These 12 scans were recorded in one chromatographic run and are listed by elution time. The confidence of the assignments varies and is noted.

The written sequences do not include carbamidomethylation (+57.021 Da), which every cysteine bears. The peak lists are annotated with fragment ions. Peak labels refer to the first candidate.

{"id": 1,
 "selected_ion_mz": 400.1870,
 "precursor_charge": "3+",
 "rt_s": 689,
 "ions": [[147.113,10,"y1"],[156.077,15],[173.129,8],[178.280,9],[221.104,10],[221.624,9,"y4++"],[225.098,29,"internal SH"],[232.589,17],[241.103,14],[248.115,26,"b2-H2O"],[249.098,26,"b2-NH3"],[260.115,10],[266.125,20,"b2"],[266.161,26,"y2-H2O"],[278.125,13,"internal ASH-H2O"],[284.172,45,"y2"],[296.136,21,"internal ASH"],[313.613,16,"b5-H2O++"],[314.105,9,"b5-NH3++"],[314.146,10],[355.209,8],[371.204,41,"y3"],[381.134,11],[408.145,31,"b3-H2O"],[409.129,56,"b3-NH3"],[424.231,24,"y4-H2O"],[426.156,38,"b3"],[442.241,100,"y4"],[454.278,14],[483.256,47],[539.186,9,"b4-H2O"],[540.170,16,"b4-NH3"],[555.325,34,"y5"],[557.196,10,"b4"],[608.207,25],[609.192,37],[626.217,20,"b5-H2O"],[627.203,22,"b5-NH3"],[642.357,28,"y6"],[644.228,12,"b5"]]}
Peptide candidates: {"QHCMSLASHK": 0.99}

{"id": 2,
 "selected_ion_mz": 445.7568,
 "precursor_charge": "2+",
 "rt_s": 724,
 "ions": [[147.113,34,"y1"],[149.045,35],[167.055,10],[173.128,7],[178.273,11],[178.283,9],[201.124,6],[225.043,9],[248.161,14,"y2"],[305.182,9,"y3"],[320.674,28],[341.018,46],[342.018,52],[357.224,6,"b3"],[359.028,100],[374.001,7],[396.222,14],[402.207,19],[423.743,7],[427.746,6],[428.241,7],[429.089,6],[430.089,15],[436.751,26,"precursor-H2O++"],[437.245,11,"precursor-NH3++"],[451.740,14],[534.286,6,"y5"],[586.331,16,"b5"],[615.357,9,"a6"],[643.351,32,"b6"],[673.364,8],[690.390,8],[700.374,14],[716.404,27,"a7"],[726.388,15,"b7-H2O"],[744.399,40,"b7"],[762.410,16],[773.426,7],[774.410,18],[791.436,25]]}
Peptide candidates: {"RSIQTGTK": 0.60}

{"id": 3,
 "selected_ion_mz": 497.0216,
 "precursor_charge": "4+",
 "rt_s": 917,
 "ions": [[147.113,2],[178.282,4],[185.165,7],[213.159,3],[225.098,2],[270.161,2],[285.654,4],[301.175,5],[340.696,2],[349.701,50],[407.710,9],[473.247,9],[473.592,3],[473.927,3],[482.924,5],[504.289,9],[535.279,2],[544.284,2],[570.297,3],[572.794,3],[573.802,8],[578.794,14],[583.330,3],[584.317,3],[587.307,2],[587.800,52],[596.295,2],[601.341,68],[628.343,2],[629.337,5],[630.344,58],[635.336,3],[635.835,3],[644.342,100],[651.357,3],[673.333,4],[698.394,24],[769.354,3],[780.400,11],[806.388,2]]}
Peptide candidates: no reliable match

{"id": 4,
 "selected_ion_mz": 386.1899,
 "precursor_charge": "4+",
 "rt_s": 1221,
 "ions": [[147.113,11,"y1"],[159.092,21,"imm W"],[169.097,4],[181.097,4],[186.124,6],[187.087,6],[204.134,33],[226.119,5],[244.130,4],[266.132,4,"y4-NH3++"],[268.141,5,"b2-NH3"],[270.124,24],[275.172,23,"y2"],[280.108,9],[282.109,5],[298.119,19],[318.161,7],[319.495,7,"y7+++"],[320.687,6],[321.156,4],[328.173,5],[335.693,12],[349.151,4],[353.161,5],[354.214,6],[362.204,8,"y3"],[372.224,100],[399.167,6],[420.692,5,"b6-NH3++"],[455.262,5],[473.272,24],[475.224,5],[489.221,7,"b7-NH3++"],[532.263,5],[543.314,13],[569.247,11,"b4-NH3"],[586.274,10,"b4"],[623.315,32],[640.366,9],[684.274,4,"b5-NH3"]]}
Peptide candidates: {"QRWDDRHWSQK": 0.90}

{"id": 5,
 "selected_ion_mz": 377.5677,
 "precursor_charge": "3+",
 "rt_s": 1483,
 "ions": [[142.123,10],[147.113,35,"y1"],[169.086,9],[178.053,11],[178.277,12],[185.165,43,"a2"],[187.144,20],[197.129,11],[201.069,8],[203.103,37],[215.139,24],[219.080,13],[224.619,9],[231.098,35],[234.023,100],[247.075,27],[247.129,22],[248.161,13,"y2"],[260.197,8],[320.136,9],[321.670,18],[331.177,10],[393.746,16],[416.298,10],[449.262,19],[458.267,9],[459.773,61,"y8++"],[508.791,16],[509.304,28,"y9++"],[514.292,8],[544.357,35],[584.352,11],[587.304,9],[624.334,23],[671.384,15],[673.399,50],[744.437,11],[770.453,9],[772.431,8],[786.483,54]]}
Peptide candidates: {"LVTLRNVSTK": 0.70}
Probable second peptide in the scan: LTELEQRIK (3+, m/z 377.22): b2 215.139, y2 260.197, y3 416.298, y4 544.357, y5 673.399, y6 786.483

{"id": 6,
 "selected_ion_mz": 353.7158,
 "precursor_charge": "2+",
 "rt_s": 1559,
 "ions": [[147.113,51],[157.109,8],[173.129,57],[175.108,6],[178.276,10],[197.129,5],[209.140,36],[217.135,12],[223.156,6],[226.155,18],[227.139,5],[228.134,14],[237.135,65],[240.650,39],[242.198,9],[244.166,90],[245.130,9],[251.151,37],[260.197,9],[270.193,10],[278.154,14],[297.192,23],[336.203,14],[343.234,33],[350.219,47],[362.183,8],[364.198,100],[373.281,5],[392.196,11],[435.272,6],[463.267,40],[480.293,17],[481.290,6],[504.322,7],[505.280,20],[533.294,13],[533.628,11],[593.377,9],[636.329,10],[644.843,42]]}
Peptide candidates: no peptide assigned

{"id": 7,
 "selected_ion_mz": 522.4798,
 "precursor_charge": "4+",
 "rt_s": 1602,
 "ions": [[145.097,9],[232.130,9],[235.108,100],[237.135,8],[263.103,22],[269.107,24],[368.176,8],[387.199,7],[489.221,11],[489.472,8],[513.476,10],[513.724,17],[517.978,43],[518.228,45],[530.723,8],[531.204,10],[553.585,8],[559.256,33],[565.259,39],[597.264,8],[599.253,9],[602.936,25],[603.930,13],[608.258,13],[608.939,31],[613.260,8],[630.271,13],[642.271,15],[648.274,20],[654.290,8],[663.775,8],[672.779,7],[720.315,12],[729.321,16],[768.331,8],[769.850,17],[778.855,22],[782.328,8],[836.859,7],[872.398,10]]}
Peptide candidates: no confident match

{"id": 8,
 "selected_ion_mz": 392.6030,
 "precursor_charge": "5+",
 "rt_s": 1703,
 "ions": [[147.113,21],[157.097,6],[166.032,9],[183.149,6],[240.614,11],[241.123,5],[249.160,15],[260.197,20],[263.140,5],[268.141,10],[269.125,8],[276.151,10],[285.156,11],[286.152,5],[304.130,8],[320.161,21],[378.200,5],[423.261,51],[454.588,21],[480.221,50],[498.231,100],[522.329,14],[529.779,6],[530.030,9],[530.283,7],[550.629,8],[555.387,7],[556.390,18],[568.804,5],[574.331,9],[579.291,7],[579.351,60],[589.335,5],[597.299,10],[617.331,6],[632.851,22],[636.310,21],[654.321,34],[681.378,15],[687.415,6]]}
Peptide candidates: no reliable match

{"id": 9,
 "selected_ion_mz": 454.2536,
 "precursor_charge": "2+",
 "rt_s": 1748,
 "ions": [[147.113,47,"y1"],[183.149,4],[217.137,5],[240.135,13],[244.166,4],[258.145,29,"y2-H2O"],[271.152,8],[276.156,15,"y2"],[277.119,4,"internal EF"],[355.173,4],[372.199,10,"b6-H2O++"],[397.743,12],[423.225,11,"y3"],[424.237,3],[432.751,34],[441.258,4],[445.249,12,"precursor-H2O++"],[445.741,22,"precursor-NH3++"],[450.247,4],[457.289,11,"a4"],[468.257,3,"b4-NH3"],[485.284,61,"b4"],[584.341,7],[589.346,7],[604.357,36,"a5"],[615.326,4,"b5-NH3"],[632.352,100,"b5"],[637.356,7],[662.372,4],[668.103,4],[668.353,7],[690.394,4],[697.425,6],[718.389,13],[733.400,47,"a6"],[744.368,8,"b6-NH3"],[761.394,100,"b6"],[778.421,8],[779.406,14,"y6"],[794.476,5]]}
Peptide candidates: {"KAREFEK": 0.50}

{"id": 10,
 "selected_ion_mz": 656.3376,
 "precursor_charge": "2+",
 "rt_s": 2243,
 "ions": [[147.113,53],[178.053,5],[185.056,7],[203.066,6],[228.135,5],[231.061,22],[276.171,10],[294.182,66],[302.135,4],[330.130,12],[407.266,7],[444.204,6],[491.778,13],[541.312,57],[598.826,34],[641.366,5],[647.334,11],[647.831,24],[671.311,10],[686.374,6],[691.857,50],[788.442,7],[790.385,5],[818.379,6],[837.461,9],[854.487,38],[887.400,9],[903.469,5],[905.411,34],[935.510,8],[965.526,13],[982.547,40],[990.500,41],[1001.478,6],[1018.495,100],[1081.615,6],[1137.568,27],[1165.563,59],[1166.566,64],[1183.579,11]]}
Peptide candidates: no peptide assigned

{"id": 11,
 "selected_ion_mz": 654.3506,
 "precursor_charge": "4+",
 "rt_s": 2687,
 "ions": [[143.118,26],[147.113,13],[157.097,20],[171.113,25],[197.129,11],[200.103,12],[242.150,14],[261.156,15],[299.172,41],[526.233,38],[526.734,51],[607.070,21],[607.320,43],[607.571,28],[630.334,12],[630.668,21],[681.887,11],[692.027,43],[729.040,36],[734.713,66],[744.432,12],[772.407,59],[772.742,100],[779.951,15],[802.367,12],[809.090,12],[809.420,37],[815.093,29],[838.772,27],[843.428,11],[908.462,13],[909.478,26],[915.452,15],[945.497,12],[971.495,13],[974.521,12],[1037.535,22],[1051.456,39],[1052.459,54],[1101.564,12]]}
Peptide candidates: unassigned

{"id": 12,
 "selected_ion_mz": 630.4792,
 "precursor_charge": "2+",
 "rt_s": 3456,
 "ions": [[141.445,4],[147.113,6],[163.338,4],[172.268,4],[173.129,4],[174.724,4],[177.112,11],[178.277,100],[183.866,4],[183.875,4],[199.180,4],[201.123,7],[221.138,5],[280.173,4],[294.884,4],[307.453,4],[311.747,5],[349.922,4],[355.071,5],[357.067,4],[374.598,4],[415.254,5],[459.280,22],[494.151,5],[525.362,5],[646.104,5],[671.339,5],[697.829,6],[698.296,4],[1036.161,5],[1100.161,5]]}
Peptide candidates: unknown

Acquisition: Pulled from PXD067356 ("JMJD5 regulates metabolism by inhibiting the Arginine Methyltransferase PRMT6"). The study's record names Homo sapiens and Mus musculus. PAC digest on HILIC beads (KingFisher) with trypsin; nanoLC on 25 cm Aurora C18 column, 70 min gradient; Orbitrap Fusion Lumos, DIA mode (45 windows). Conditions of this sample: genotype: JMJD5 catalytically dead mutant. Protein cleavage by trypsin. These are HCD spectra acquired on Orbitrap Fusion Lumos.